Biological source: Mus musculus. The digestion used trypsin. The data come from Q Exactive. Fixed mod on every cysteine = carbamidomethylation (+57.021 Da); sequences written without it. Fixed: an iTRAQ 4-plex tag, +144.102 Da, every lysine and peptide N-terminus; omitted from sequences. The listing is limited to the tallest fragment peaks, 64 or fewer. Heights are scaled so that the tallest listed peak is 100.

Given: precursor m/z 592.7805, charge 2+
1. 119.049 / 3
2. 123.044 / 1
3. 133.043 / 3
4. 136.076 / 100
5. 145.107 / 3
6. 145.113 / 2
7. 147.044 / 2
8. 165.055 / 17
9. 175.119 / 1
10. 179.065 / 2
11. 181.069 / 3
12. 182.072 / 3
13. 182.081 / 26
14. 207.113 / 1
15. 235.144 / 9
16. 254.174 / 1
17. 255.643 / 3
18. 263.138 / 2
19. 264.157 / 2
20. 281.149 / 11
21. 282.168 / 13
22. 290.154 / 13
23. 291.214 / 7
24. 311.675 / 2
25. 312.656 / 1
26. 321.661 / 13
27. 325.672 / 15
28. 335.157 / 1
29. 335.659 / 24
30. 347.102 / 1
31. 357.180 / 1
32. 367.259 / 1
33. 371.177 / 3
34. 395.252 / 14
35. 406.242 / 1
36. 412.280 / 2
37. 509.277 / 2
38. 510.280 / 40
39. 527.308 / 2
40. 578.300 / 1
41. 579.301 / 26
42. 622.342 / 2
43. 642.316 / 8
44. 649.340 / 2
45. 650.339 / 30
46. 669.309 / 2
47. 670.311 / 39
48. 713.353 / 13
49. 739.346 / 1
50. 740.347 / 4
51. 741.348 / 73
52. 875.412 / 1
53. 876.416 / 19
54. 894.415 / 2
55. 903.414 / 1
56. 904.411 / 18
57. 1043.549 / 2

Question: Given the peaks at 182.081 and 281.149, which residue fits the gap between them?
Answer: The interval measures 99.068 and matches valine (V), residue mass 99.068.

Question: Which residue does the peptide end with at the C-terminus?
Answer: Tyrosine, Y.

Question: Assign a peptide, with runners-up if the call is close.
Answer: HIDCAYVY
Posterior probability: 99%
Next best: none found

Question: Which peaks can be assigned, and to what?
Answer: 182.081 [y1 +Y] | 281.149 [y2 +V] | 282.168 [b1 +H] | 395.252 [b2 +I] | 510.280 [b3 +D] | 670.311 [b4 +C] | 335.659 [b4(2+)] | 741.348 [b5 +A] | 371.177 [b5(2+)] | 904.411 [b6 +Y] | 263.138 [y2-H2O] | 254.174 [a1] | 367.259 [a2] | 642.316 [a4] | 713.353 [a5] | 876.416 [a6] | 347.102 [internal DCA] | 133.043 [imm. C(cam)] | 136.076 [imm. Y]

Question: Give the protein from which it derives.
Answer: Aldo-keto reductase family 1 member B7 (Akr1b7, P21300), residues 42 to 49; the same sequence is also encoded elsewhere (other genes: 1).

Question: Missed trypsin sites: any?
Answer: It has none.

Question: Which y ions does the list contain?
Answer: y1 and y2.